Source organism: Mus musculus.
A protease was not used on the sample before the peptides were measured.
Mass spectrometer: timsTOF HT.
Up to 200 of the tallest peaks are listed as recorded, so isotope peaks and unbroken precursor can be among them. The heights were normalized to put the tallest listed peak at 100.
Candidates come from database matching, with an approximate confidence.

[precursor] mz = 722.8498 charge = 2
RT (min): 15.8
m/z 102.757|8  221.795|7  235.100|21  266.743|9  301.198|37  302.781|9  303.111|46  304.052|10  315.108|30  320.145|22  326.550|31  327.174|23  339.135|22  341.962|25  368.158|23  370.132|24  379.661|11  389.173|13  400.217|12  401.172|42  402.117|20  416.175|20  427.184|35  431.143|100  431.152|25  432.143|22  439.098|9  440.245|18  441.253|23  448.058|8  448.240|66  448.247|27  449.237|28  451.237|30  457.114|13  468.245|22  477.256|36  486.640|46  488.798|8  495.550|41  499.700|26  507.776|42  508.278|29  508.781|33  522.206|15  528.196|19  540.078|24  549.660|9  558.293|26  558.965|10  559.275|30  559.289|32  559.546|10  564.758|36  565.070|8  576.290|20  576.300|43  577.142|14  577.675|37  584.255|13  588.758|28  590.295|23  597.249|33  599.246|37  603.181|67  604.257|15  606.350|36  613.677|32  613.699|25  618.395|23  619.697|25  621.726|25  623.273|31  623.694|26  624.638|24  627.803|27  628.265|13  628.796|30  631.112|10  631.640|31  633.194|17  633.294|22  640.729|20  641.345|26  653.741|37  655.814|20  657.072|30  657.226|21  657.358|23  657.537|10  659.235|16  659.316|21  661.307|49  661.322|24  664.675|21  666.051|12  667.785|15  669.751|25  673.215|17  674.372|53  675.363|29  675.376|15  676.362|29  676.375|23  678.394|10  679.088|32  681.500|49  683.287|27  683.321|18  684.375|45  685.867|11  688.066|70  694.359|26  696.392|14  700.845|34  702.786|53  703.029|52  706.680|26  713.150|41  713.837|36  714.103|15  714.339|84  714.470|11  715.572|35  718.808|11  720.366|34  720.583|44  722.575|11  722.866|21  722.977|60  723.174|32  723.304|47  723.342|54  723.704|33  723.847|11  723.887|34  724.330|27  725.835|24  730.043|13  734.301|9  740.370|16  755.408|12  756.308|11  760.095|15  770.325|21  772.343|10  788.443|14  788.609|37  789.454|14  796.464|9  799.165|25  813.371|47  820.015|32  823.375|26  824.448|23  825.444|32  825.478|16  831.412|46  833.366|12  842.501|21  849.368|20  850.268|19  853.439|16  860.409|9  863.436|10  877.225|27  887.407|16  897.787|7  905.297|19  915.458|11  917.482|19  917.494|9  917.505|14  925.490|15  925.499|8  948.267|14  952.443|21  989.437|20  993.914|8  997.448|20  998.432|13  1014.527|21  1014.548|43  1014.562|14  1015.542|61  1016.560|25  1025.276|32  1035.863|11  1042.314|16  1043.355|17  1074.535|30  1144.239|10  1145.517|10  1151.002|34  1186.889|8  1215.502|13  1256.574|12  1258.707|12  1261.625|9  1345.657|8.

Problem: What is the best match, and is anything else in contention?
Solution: GEDEPELVQKETA (very strong)

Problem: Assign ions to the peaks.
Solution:
431.143	b4+
714.339	precursor-NH3++
448.240	y4+
576.300	y5+
1014.548	y9+
507.776	y9++
713.837	precursor-H2O++
508.781	y9++ 13C2
559.275	y5-NH3+
508.278	y9++ 13C
675.363	y6+
627.803	b11++
558.293	y5-H2O+
657.358	y6-H2O+
320.145	y3+
432.143	b4+ 13C
657.226	b6+
770.325	b7+
997.448	b9+
528.196	b5+
788.443	y7+
917.494	y8+

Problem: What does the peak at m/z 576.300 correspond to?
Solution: Peak m/z 576.300 -> y5+: the last 5 residues (QKETA), charge 1+.

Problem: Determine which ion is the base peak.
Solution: The ion b4+ accounts for m/z 431.143: the first 4 residues (GEDE), charge 1+.